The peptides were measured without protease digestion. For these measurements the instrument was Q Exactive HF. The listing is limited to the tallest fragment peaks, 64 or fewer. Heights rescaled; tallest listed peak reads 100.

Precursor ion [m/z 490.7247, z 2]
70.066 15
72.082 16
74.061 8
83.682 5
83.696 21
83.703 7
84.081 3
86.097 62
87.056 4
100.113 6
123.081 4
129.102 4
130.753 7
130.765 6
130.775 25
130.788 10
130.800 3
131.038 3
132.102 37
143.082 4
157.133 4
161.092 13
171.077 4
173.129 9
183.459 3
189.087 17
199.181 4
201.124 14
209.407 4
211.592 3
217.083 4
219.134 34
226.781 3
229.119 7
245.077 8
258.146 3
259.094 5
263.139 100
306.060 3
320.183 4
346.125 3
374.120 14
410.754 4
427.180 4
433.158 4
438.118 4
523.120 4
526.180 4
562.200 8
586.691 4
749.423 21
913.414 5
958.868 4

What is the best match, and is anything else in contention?
STDEEVTSL
Certainty: 0.99

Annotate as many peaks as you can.
86.097 (imm. L/I), 132.102 (y1), 219.134 (y2), 189.087 (b2), 72.082 (imm. V), 201.124 (y2-H2O), 374.120 (DEE internal), 161.092 (a2), 74.061 (imm. T), 562.200 (b5), 433.158 (b4), 171.077 (b2-H2O), 320.183 (y3), 346.125 (TDE internal)

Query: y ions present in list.
y1, y2 and y3.

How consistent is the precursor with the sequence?
Referenced to the computed m/z of 490.7246, the error is +0.3 ppm.

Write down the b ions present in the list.
b2, b4 and b5.

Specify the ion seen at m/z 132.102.
Peak at m/z 132.102, assigned y1: the last residue (L), charge 1+.